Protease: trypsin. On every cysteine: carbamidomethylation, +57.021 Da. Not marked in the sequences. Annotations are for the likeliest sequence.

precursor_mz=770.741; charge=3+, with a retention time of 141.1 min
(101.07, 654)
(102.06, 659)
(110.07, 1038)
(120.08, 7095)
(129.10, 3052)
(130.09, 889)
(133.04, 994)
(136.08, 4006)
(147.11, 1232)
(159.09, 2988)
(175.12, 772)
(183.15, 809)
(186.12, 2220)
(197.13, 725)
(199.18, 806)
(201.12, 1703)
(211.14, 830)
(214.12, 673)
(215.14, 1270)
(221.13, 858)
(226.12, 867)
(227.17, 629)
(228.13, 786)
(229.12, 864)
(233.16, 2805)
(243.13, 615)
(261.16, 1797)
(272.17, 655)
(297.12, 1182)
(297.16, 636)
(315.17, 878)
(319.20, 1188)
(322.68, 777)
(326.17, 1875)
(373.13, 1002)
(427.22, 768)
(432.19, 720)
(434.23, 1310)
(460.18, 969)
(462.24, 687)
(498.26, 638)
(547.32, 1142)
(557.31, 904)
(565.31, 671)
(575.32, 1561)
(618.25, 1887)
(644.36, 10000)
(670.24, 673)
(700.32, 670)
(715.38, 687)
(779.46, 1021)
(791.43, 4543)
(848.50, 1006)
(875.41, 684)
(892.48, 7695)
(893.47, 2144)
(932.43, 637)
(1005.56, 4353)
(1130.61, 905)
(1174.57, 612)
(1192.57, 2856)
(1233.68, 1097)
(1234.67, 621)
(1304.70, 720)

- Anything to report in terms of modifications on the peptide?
  Nope.

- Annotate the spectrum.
  y1 (147.11), y3 (319.20), y4 (434.23), y6 (644.36), y6^2+ (322.68), y7 (791.43), y8 (892.48), y9 (1005.56), y11 (1233.68), y12 (1304.70), b2 (261.16), b6 (575.32), b12 (1192.57), y1-18 (129.10), y1-17 (130.09), y2-17 (201.12), b6-18 (557.31), b8-18 (715.38), b9-18 (875.41), b12-18 (1174.57), a2 (233.16), int PL-28 (183.15), int IT-18 (197.13), int II-28 (199.18), int PL (211.14), int IT (215.14), int II (227.17), int AGV (228.13), int DI (229.12), int SAGV (315.17), int PLD (326.17), int PLDT (427.22), int SACL (432.19), int PLDTA (498.26), immonium F (120.08), immonium C(cam) (133.04)

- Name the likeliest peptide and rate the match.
  * IFSAGVSACLADIITFPLDTAK (99%)